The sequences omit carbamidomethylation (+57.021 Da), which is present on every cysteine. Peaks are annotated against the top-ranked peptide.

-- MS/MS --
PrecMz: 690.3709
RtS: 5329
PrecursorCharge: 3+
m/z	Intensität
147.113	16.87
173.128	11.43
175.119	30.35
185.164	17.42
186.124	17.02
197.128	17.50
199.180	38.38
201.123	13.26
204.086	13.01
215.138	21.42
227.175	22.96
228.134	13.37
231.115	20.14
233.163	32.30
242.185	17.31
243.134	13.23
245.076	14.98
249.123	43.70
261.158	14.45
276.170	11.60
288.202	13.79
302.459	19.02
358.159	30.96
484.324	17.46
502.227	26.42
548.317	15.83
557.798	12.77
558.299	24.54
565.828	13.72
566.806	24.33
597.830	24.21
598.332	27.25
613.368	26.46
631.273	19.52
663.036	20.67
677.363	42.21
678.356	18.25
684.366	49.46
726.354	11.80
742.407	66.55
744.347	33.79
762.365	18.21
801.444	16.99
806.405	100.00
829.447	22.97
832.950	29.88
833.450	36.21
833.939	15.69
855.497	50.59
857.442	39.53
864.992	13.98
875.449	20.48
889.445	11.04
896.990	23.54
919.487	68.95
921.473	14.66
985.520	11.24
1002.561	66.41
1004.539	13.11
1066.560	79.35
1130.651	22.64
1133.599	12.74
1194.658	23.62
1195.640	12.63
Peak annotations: 175.12 (y1); 199.18 (internal-LI-CO); 215.14 (internal-EL-CO); 227.18 (internal-LI); 233.16 (internal-FI-CO); 242.19 (internal-IK); 243.13 (internal-EL); 245.08 (internal-DE); 249.12 (a2); 261.16 (internal-FI); 276.17 (internal-FK); 288.20 (y2); 358.16 (internal-DEL); 484.32 (y4-CH4SO); 502.23 (b4-H2O); 548.32 (y4); 565.83 (y9-CH4SO++); 566.81 (b9-H2O++); 597.83 (y9++); 598.33 (y14+++); 613.37 (y5-CH4SO); 631.27 (b5-H2O); 677.36 (y5); 684.37 (precursor-H2O+++); 742.41 (y6-CH4SO); 744.35 (b6-H2O); 762.37 (b6); 806.41 (y6); 832.95 (y13++); 833.45 (y13++ 13C); 857.44 (b7-H2O); 864.99 (y14-CH4SO++); 875.45 (b7); 896.99 (y14++); 919.49 (y7); 985.52 (b8-H2O); 1002.56 (y8-CH4SO); 1066.56 (y8); 1130.65 (y9-CH4SO); 1133.60 (b9-NH3); 1194.66 (y9)
Top hit: EFKDELIKFIEEM(ox)LLR, almost certain
PTMs: oxidation on M13 | Molecular formula: C95H153N21O28S | Calculated mass: 2068.0915 Da | Precursor error: -0.3 ppm | Measured neutral mass: 2068.091 Da | Order taken from the database: E1-F2, D4-L6, M13-L14

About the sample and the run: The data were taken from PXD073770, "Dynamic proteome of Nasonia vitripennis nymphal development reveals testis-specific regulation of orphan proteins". In terms of species, the sample is from Nasonia vitripennis. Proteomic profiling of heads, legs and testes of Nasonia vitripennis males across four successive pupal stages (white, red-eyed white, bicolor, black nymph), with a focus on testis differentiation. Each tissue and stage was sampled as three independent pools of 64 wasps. The protease here was trypsin. Instrument | Q Exactive HF.